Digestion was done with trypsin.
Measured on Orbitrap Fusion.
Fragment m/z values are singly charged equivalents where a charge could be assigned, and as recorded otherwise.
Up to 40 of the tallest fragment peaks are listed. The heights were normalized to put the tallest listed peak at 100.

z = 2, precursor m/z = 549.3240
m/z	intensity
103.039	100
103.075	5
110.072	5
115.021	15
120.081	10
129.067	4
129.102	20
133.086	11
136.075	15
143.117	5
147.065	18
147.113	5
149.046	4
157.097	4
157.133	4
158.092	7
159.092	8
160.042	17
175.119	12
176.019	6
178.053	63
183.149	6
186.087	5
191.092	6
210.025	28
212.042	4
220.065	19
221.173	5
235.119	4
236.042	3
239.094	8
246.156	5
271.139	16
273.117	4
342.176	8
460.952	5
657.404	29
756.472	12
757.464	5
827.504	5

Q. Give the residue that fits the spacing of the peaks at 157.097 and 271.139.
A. The two peaks differ by 114.042; this matches asparagine (N), residue mass 114.043.

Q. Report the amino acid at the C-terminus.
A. It is arginine (R).

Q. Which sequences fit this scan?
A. GVNAVAQLVAR 0.99

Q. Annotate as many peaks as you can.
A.
657.404 → y6
129.102 → a2
271.139 → b3
175.119 → y1
756.472 → y7
342.176 → b4
158.092 → y1-NH3
246.156 → y2
827.504 → y8
157.097 → b2

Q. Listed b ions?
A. b2, b3 and b4.

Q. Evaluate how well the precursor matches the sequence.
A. Since the calculated m/z is 549.3249, the error works out to -1.7 ppm.